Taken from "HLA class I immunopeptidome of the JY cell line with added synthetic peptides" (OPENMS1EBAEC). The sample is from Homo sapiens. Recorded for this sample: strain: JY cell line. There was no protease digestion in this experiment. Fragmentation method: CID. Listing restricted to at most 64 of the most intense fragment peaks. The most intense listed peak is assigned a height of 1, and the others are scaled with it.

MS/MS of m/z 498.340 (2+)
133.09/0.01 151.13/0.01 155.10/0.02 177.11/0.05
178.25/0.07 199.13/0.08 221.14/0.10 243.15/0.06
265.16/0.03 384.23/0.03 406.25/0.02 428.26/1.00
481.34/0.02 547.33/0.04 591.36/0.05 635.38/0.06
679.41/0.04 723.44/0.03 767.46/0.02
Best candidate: no confident match